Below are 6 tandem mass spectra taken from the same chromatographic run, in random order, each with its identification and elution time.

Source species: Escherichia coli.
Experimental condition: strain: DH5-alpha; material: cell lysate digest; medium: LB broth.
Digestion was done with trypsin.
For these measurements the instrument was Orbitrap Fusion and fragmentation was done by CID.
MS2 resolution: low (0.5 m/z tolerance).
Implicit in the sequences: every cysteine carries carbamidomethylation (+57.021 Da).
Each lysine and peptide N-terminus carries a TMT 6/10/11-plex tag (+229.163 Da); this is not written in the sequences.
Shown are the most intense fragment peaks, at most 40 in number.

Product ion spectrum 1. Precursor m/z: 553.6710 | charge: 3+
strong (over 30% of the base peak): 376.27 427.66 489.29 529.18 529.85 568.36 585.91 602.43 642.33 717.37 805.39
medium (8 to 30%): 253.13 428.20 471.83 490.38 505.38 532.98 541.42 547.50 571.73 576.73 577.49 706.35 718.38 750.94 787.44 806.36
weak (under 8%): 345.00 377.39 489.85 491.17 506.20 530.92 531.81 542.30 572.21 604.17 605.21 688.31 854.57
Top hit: DIFTVHDILK (almost certain, 99%)
Fragment matches: y1 (376.27), y2 (489.29), y3 (602.43), y4 (717.37), y5 (854.57), y5(2+) (427.66), b4 (706.35), b5 (805.39), b6(2+) (471.83), b7(2+) (529.18), b8(2+) (585.91), b9(2+) (642.33), b4-H2O (688.31), b5-H2O (787.44), b8-H2O(2+) (576.73), y1 M+1 (377.39), y4 M+1 (718.38), b5 M+1 (806.36)
Eluted at 83.5 min

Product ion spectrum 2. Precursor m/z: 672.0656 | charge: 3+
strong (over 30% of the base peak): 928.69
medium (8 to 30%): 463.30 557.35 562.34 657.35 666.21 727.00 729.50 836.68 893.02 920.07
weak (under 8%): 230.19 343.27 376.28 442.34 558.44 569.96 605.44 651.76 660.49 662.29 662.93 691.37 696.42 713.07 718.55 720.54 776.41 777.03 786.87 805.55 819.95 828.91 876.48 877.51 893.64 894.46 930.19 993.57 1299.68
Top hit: LVDRPTVQANEVSK (almost certain, 99%)
Fragment matches: y1 (376.28), y2 (463.30), y3 (562.34), y4 (691.37), y5 (805.55), y6 (876.48), y11(2+) (729.50), y12(2+) (786.87), y13(2+) (836.68), b1 (343.27), b2 (442.34), b3 (557.35), b8(2+) (569.96), b9(2+) (605.44), b10(2+) (662.29), b11(2+) (727.00), b12(2+) (776.41), b13(2+) (819.95), y11-H2O(2+) (720.54), b4-NH3 (696.42), b7-NH3 (993.57), p-H2O(3+) (666.21), b3 M+1 (558.44), y6 M+1 (877.51)
Eluted at 16.5 min

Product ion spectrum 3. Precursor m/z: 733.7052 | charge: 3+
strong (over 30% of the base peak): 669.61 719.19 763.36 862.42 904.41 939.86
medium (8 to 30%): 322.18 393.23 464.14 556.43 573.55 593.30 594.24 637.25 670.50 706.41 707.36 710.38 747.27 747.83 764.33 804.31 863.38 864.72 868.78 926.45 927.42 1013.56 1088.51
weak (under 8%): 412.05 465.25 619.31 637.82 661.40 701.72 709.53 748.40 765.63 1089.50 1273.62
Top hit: FIEQDPEGQYGLEAAFR (almost certain, 99%)
Fragment matches: y2 (322.18), y3 (393.23), y4 (464.14), y5 (593.30), y6 (706.41), y7 (763.36), y8 (926.45), y10(2+) (556.43), y12(2+) (669.61), b3 (619.31), b5 (862.42), b7 (1088.51), b8(2+) (573.55), b9 (1273.62), b9(2+) (637.25), b10(2+) (719.19), b11(2+) (747.83), b12(2+) (804.31), b13(2+) (868.78), b14(2+) (904.41), b15(2+) (939.86), y4 M+1 (465.25), y5 M+1 (594.24), y7 M+1 (764.33), b5 M+1 (863.38), b7 M+1 (1089.50)
Eluted at 85.1 min

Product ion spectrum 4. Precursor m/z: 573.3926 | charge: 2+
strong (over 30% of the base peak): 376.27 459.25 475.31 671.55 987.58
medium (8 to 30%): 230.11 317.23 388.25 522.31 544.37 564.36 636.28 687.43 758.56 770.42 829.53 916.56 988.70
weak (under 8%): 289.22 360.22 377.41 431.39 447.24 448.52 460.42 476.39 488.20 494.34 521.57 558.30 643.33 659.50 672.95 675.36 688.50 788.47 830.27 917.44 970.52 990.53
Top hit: SAALVVK (highly likely, 95%)
Fragment matches: y1 (376.27), y2 (475.31), y4 (687.43), y5 (758.56), y6 (829.53), b1 (317.23), b2 (388.25), b3 (459.25), b5 (671.55), b6 (770.42), a1 (289.22), a2 (360.22), a3 (431.39), a4 (544.37), a5 (643.33), p-H2O(2+) (564.36), y1 M+1 (377.41), b3 M+1 (460.42), y2 M+1 (476.39), y4 M+1 (688.50)
Eluted at 18.1 min

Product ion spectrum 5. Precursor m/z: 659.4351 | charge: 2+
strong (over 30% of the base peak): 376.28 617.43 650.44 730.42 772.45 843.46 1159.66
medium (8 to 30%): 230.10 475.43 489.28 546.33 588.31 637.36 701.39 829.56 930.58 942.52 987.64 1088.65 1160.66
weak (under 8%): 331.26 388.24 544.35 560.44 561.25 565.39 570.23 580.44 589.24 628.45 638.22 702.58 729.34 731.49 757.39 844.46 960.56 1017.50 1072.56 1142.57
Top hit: TGTVLAAVK (almost certain, 99%)
Fragment matches: y1 (376.28), y2 (475.43), y3 (546.33), y4 (617.43), y5 (730.42), y6 (829.56), y7 (930.58), y8 (987.64), b1 (331.26), b2 (388.24), b3 (489.28), b4 (588.31), b5 (701.39), b6 (772.45), b7 (843.46), b8 (942.52), b4-H2O (570.23), p-H2O(2+) (650.44), b4 M+1 (589.24), b5 M+1 (702.58), y5 M+1 (731.49), b7 M+1 (844.46)
Eluted at 24.0 min

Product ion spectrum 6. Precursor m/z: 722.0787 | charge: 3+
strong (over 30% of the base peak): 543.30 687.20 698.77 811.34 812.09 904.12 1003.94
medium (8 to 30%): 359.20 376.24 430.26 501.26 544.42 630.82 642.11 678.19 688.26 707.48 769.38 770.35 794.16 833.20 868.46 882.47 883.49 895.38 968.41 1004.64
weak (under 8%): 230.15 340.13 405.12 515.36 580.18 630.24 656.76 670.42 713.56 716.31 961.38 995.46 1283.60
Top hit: EAIPELPTFEEFRK (almost certain, 99%)
Fragment matches: y1 (376.24), y3(2+) (340.13), y8(2+) (642.11), y9(2+) (698.77), y11(2+) (811.34), y12(2+) (868.46), b1 (359.20), b2 (430.26), b3 (543.30), b5 (769.38), b6 (882.47), p-H2O(3+) (716.31), b3 M+1 (544.42), b5 M+1 (770.35)
Eluted at 85.7 min